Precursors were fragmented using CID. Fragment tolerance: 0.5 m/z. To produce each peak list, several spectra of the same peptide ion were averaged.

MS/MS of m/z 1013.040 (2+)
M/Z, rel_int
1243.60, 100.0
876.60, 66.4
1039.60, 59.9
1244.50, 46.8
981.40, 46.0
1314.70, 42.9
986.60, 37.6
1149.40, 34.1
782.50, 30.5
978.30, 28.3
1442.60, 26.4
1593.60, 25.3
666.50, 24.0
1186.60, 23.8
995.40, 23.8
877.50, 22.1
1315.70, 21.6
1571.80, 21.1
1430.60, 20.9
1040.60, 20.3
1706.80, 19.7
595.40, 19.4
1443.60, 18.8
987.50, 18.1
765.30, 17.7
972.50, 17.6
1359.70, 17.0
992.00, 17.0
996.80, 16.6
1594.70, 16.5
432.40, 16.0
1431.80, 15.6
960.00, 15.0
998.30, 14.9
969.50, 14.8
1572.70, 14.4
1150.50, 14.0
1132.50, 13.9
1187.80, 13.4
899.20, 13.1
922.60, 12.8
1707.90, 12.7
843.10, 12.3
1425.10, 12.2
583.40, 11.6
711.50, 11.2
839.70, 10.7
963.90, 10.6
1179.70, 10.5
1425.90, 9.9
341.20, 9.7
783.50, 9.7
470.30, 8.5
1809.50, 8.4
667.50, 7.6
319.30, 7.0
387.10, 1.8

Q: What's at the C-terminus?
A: It is lysine (K).

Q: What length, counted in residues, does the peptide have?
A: Residue count: 18.

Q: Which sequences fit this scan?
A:
* INILEQAGM(ox)YPIAYLTAK	99%

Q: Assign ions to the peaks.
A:
319.30: y3
432.40: y4
595.40: y5
666.50: y6
876.60: y8
1039.60: y9
1186.60: y10
1243.60: y11
1314.70: y12
1442.60: y13
1571.80: y14
843.10: y15++
341.20: b3
583.40: b5
711.50: b6
782.50: b7
839.70: b8
986.60: b9
1149.40: b10
1359.70: b12
1430.60: b13
1593.60: b14
1706.80: b15
765.30: b7-NH3
969.50: b9-NH3
1132.50: b10-NH3
667.50: y6 13C
783.50: b7 13C
877.50: y8 13C
987.50: b9 13C
1040.60: y9 13C
1150.50: b10 13C
1244.50: y11 13C
1315.70: y12 13C
1443.60: y13 13C
1572.70: y14 13C
1594.70: b14 13C
1707.90: b15 13C

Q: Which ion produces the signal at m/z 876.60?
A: The ion observed at m/z 876.60 is y8. It represents the last 8 residues (PIAYLTAK), charge 1+.

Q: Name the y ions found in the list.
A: y3, y4, y5, y6, y8, y9, y10, y11, y12, y13, y14 and y15.

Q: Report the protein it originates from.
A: Putative coatomer subunit alpha (SPBPJ4664.04, Q96WV5), residues 753 to 770.

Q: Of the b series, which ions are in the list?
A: b3, b5, b6, b7, b8, b9, b10, b12, b13, b14 and b15.